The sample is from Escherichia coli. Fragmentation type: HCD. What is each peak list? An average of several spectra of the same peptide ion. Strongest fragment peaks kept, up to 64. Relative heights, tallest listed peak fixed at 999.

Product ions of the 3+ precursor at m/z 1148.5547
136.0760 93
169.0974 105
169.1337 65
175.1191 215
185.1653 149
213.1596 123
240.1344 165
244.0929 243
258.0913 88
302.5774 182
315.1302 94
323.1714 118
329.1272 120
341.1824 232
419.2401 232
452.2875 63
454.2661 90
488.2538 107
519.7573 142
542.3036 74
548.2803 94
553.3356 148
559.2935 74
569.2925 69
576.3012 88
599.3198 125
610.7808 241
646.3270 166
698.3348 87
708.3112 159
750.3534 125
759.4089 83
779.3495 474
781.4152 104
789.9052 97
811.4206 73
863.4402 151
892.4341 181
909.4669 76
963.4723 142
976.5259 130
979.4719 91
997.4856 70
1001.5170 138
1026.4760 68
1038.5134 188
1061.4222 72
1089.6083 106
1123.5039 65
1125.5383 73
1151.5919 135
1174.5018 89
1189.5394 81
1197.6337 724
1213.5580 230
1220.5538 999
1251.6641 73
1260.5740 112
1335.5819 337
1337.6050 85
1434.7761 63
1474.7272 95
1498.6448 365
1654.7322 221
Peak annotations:
  175.1191 y1
  488.2538 y4
  559.2935 y5
  599.3198 y11++
  646.3270 y6
  759.4089 y7
  1001.5170 y9
  1061.4222 b10
  1174.5018 b11
  1197.6337 y11
Potential peptides:
1. DGDTAQC(+57.02)LEALAQAGLAGFEDIPVNQLSAGQQR (0.90)
Modifications: carbamidomethylation on C7
Monoisotopic mass: 3442.6423 Da
Protein match: Cytochrome c biogenesis ATP-binding export protein CcmA (ccmA, P33931)
Position in protein: 103-135
Species: Escherichia coli
Order taken from the database: D1-A10, A12-I22, P23-V24, N25-Q26, G30-Q32